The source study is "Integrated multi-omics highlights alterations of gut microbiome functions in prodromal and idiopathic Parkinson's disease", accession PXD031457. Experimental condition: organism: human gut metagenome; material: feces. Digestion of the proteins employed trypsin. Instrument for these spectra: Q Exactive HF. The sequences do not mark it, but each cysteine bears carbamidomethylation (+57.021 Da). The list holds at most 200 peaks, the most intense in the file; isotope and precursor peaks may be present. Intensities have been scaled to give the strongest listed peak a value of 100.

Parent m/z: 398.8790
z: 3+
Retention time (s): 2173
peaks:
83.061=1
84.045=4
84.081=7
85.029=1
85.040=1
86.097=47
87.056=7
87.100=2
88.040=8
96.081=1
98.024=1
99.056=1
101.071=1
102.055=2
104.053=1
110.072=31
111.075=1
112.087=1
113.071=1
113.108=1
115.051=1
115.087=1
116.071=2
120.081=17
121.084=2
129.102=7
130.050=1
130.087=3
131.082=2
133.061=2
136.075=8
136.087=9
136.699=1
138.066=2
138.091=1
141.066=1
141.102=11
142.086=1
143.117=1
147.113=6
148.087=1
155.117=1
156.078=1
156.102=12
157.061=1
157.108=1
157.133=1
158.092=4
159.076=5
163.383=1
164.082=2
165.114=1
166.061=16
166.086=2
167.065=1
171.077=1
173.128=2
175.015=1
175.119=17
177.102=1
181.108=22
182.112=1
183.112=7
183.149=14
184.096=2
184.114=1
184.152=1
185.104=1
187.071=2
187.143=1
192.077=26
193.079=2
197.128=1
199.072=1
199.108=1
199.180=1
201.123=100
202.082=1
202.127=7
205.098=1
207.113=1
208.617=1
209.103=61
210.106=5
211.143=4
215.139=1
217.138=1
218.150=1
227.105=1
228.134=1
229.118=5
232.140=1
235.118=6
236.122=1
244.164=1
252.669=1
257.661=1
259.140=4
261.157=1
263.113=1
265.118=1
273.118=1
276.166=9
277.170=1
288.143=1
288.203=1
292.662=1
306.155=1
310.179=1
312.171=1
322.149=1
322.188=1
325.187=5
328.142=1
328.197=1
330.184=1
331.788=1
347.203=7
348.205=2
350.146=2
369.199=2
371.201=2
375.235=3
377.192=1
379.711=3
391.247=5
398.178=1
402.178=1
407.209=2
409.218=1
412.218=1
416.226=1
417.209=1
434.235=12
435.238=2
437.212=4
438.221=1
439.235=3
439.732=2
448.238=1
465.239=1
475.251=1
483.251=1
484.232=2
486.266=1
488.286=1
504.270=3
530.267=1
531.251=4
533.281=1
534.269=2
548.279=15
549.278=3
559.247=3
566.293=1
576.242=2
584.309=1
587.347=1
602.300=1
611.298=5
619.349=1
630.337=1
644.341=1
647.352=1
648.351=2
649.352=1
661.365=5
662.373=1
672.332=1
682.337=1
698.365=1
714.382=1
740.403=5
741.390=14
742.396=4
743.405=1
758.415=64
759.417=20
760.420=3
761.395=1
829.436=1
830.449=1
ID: DIAHPINSATR
Confidence: 99%
Competing matches: none
Monoisotopic mass: 1193.6153 Da
Precursor mass error: -0.1 ppm
Cleavages seen: 9 of 10
Fragment matches: 175.119 = y1, 276.166 = y2, 347.203 = y3, 434.235 = y4, 548.279 = y5, 661.365 = y6, 758.415 = y7, 379.711 = y7 2+, 448.238 = y8 2+, 229.118 = b2, 437.212 = b4, 534.269 = b5, 647.352 = b6, 761.395 = b7, 157.108 = y1-H2O, 158.092 = y1-NH3, 259.140 = y2-NH3, 416.226 = y4-H2O, 417.209 = y4-NH3, 208.617 = y4-H2O 2+, 530.267 = y5-H2O, 531.251 = y5-NH3, 644.341 = y6-NH3, 740.403 = y7-H2O, 741.390 = y7-NH3, 371.201 = y7-NH3 2+, 439.235 = y8-H2O 2+, 475.251 = y9-NH3 2+, 88.040 = a1, 201.123 = a2, 409.218 = a4, 619.349 = a6, 131.082 = internal-SA-CO, 141.066 = internal-SA-H2O, 159.076 = internal-SA, 181.108 = internal-AH-CO, 183.149 = internal-PI-CO, 202.082 = internal-NS, 209.103 = internal-AH, 211.143 = internal-PI, 228.134 = internal-IN, 235.118 = internal-HP, 273.118 = internal-NSA, 306.155 = internal-AHP, 322.188 = internal-IAH, 325.187 = internal-PIN, 348.205 = internal-HPI, 412.218 = internal-PINS, 483.251 = internal-PINSA, 584.309 = internal-PINSAT, 86.097 = L/I immonium, 87.056 = N immonium, 110.072 = H immonium, 112.087 = R-NH3 immonium, 87.100 = L/I immonium iso1, 111.075 = H immonium iso1, 182.112 = internal-AH-CO iso1, 184.152 = internal-PI-CO iso1, 202.127 = a2 iso1, 210.106 = internal-AH iso1, 236.122 = internal-HP iso1, 277.170 = y2 iso1, 435.238 = y4 iso1, 438.221 = b4 iso1, 439.732 = y8-H2O 2+ iso1, 549.278 = y5 iso1, 662.373 = y6 iso1, 742.396 = y7-NH3 iso1, 743.405 = y7-NH3 iso2, 759.417 = y7 iso1, 760.420 = y7 iso2